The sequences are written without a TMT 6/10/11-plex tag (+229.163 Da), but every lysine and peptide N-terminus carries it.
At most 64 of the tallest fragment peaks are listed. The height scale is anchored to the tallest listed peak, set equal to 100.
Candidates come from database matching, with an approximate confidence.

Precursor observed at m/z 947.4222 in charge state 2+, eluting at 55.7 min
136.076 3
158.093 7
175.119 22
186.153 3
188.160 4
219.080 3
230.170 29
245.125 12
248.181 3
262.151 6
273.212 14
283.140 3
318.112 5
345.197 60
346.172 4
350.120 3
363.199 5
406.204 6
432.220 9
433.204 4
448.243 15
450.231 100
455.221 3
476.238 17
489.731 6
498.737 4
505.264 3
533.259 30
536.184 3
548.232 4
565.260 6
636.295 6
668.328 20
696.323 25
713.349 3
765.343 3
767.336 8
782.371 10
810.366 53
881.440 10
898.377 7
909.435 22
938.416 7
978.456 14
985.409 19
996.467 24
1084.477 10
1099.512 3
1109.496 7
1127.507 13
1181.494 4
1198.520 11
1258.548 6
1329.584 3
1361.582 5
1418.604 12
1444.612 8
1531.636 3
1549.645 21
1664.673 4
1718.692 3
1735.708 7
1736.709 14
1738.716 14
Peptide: DMGYNVSMMADSTSR
Match confidence: near certain
Calculated mass: 1892.8270 Da
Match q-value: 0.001
Protein: V-type proton ATPase catalytic subunit A isoform 2 (Vha68-2, Q27331)
Protein positions: 336-350
Protein's organism: Drosophila melanogaster
Neutral mass: 1892.830 Da
Residues the ladder does not order: none
Fragment annotation: y1 at 175.12; y2 at 262.15; y3 at 363.20; y4 at 450.23; y5 at 565.26; y6 at 636.30; y7 at 767.34; y8 at 898.38; y9 at 985.41; y10 at 1084.48; y11 at 1198.52; y12 at 1361.58; y13 at 1418.60; y14 at 1549.65; b1 at 345.20; b2 at 476.24; b3 at 533.26; b4 at 696.32; b5 at 810.37; b6 at 909.44; b7 at 996.47; b8 at 1127.51; b9 at 1258.55; b10 at 1329.58; b11 at 1444.61; b12 at 1531.64; y1-17 at 158.09; y2-17 at 245.13; y3-17 at 346.17; y4-18 at 432.22; y4-17 at 433.20; y5-17 at 548.23; y11-17 at 1181.49; b7-18 at 978.46; b8-18 at 1109.50; a2 at 448.24; a3 at 505.26; a4 at 668.33; a5 at 782.37; a6 at 881.44; a8 at 1099.51; parent-18^2 at 938.42; internal SM at 219.08; internal MAD at 318.11; internal SMM at 350.12; imm. Y at 136.08; whole tag at 230.17

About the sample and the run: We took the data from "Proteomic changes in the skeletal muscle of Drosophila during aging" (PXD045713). This sample is of Drosophila melanogaster origin. Experimental condition: run type: fraction series; strain: w1118; material: thorax (skeletal muscle), male; mixed conditions: age 1 week and 8 weeks; fraction: 15. Cleavage enzyme: trypsin. Instrument = Orbitrap Fusion; fragmentation = HCD.